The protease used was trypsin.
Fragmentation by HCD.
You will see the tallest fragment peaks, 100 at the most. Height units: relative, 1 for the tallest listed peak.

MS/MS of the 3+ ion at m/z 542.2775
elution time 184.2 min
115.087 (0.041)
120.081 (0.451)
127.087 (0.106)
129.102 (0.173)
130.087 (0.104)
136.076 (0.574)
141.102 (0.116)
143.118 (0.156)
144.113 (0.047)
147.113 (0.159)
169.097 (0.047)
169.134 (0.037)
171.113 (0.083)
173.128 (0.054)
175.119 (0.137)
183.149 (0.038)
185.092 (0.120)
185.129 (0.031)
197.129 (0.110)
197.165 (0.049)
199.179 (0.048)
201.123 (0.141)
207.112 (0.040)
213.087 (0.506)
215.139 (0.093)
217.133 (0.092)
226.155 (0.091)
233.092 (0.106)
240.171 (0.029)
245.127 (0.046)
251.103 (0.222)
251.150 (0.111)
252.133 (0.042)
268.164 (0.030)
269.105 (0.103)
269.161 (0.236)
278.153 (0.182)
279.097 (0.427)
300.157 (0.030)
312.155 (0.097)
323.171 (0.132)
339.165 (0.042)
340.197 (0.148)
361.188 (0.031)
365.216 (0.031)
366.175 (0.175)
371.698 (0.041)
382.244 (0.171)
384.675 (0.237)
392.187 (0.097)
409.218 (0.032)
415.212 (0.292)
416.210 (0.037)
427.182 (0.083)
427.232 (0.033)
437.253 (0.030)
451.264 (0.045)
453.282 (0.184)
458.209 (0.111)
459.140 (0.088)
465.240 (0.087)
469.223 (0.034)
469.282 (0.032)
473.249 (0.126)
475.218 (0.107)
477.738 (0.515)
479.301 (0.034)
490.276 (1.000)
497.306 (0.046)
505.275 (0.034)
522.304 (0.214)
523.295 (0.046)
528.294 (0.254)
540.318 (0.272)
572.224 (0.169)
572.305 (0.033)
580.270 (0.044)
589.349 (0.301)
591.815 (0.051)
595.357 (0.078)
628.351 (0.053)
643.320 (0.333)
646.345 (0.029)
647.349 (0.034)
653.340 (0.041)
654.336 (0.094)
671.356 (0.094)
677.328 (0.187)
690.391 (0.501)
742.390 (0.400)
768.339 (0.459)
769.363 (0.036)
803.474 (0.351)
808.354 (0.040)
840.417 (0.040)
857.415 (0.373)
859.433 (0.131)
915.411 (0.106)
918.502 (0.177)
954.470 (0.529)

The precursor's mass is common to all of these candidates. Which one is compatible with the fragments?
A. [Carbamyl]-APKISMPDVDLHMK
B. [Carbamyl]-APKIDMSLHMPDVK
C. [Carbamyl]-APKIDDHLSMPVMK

(A)
Matched fragment ions of the b and y series: 14 for A, 4 for B and 5 for C.

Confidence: 99%
Ions assigned:
| m/z | ion |
|---|---|
| 129.102 | y1-H2O |
| 130.087 | y1-NH3 |
| 147.113 | y1 |
| 278.153 | y2 |
| 312.155 | internal PDV |
| 323.171 | b3-NH3 |
| 340.197 | b3 |
| 366.175 | internal DLH |
| 371.698 | y6^2 |
| 415.212 | y3 |
| 427.182 | internal PDVD |
| 453.282 | b4 |
| 469.223 | y8-NH3^2 |
| 477.738 | y8^2 |
| 522.304 | b5-H2O |
| 528.294 | y4 |
| 540.318 | b5 |
| 643.320 | y5 |
| 653.340 | b6-H2O |
| 671.356 | b6 |
| 677.328 | internal PDVDLH |
| 742.390 | y6 |
| 857.415 | y7 |
| 954.470 | y8 |